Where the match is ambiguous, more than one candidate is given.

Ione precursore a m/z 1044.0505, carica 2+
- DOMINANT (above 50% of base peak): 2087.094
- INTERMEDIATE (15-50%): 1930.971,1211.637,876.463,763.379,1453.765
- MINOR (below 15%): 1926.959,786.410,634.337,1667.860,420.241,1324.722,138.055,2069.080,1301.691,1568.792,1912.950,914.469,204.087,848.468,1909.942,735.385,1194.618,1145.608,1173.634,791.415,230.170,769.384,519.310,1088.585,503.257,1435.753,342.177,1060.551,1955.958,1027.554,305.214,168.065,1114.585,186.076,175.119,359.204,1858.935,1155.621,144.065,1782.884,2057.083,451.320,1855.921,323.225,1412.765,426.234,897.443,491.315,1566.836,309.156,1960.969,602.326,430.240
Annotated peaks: 175.119 is y1, 305.214 is tag ion, 342.177 is y3-NH3, 359.204 is y3, 420.241 is b1, 426.234 is int. PSLQ, 491.315 is a2, 503.257 is y5, 519.310 is b2, 602.326 is y6, 634.337 is b3, 735.385 is a4, 763.379 is b4, 769.384 is y8-NH3, 786.410 is y8, 848.468 is a5, 876.463 is b5, 897.443 is y9-NH3, 914.469 is y9, 1027.554 is y10, 1060.551 is b7, 1114.585 is y11, 1155.621 is b8-H2O, 1173.634 is b8, 1194.618 is y12-NH3, 1211.637 is y12, 1301.691 is b9, 1324.722 is y13, 1435.753 is y14-H2O, 1453.765 is y14, 1566.836 is b12-H2O, 1568.792 is y15, 1667.860 is y16, 2087.094 is p
Top candidate: [TMTpro]-DVDELPSLQPSVGSPSR (prob. 0.99)
PTMs: a TMTpro tag on the N-terminus
Chemical formula: C83[13C]7H148N22[15N]2O32
Error: -0.1 ppm
Share of listed intensity explained: 73%
Bonds covered: 13 of 16
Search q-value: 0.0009
Neutral mass: 2086.086 Da

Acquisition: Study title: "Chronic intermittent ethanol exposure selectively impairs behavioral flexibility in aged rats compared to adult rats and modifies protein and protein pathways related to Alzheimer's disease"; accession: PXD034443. Derived from Rattus norvegicus. Young adult (8 weeks) and aged (70 weeks) rats received ethanol or water by gavage every other day ten times, then were tested for spatial memory and behavioral flexibility. Hippocampal proteomes and phosphoproteomes were compared between ethanol- and water-treated rats within each age group using TMTpro multiplexing, with one plex per age group fractionated into many runs. Recorded for this sample: material: hippocampus; time: young adult (8 weeks old at start); tmt mix: ethanol gavage and water gavage rats; fraction: 15. enzyme=trypsin. The instrument in this experiment was Q Exactive HF.